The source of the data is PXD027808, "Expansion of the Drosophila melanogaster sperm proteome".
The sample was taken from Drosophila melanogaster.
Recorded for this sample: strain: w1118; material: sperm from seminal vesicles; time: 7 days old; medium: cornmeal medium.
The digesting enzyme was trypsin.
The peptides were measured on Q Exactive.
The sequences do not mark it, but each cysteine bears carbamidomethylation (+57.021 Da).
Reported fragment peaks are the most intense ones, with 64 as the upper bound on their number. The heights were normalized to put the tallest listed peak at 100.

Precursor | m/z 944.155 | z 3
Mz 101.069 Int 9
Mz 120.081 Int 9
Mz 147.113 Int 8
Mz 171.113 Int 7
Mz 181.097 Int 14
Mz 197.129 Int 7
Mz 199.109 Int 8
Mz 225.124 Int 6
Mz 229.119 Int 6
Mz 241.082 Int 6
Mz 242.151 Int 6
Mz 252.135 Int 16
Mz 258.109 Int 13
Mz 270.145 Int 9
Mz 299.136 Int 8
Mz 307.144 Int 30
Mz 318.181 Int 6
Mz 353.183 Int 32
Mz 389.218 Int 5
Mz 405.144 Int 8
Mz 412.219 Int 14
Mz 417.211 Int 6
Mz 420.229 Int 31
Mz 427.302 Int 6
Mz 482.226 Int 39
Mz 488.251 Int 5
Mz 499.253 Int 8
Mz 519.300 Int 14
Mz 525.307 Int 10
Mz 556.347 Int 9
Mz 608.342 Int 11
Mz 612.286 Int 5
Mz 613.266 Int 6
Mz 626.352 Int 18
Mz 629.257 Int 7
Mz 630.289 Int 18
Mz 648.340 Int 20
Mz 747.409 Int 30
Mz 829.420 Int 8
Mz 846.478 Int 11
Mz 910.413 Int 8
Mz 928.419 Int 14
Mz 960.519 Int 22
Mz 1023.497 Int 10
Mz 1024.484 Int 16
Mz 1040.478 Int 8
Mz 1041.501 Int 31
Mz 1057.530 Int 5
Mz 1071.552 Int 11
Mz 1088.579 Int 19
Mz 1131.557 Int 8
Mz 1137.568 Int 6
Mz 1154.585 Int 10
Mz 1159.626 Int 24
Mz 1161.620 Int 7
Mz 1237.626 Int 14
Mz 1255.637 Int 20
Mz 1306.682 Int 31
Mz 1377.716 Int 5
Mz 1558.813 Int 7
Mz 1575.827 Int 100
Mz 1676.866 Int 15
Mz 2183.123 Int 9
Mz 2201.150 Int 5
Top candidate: QLQEMPSNLLTPTAFAQNVVEVLCK 99%
Modified residues: only the fixed ones; Monoisotopic mass: 2829.4405 Da; Backbone bonds with an ion: 19 of 24; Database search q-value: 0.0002
Explained peaks: y1 147.11; y2 307.14; y3 420.23; y4 519.30; y5 648.34; y6 747.41; y7 846.48; y8 960.52; y9 1088.58; y10 1159.63; y11 1306.68; y12 1377.72; y14 1575.83; y15 1676.87; y20 2201.15; b2 242.15; b4 499.25; b5 630.29; b8 928.42; b9 1041.50; b10 1154.59; b11 1255.64; b20 2183.12; y9-NH3 1071.55; y14-NH3 1558.81; b2-NH3 225.12; b3-NH3 353.18; b4-NH3 482.23; b5-H2O 612.29; b5-NH3 613.27; b8-H2O 910.41; b9-H2O 1023.50; b9-NH3 1024.48; b10-NH3 1137.57; b11-H2O 1237.63; a1 101.07; int(TP-CO) 171.11; int(TP-H2O) 181.10; int(TP) 199.11; int(VE) 229.12; int(PTA-H2O) 252.14; int(QE) 258.11; int(PTA) 270.15; int(PSN) 299.14; int(PSNL) 412.22; int(PTAF) 417.21; int(PTAFA) 488.25; int(PSNLL) 525.31; int(PSNLLT) 626.35; immonium F 120.08